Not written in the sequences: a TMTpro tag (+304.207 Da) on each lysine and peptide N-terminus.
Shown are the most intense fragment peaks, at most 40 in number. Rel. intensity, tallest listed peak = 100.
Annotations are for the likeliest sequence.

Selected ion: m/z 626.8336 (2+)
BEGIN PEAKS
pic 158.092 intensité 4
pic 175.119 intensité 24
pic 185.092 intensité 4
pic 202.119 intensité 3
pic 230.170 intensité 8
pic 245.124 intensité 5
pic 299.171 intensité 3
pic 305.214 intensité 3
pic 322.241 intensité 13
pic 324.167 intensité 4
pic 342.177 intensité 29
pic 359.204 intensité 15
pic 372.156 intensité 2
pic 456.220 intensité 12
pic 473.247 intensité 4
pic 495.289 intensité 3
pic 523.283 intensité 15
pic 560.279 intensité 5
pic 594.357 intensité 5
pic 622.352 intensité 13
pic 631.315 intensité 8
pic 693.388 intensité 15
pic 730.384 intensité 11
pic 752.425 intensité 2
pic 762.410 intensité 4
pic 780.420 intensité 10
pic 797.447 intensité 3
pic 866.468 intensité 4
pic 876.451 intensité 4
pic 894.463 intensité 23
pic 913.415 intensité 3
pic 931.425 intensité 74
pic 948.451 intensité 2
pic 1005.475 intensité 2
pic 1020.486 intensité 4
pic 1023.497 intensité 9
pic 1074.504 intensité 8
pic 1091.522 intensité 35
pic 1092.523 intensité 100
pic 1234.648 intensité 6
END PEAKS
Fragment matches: y1 +R = 175.119 | y3 +PS = 359.204 | y4 +N = 473.247 | y5 +S = 560.279 | y6 +A = 631.315 | y7 +V = 730.384 | b1 +W[Dioxidation] = 523.283 | b2 +V = 622.352 | b3 +A = 693.388 | b4 +S = 780.420 | b5 +N = 894.463 | y1-NH3 = 158.092 | y2-NH3 = 245.124 | y3-NH3 = 342.177 | y4-NH3 = 456.220 | b4-H2O = 762.410 | b5-H2O = 876.451 | a1 = 495.289 | a2 = 594.357 | a4 = 752.425 | a5 = 866.468 | int. PS = 185.092 | whole tag = 305.214
Best match: W[Dioxidation]VASNPSR (90%)
Modifications: dioxidation on W1
Calculated monoisotopic mass: 1251.6532 Da
Intensity explained: 44%
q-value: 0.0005
Protein: Complement factor H (Cfh, P06909)
Protein's organism: Mus musculus
Neutral mass: 1251.653 Da
Order not shown by the fragments: P6-S7

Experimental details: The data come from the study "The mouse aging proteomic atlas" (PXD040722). Species: Mus musculus. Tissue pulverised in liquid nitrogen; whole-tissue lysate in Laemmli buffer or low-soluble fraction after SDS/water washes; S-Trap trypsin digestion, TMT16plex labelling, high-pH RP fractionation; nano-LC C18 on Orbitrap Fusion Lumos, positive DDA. Experimental condition: strain: C57BL/6J; genotype: wild type; mixed in run: ages 6, 15, 24 and 30 months. Enzyme used for proteolysis: trypsin. Mass spectrometer used: Orbitrap Fusion Lumos.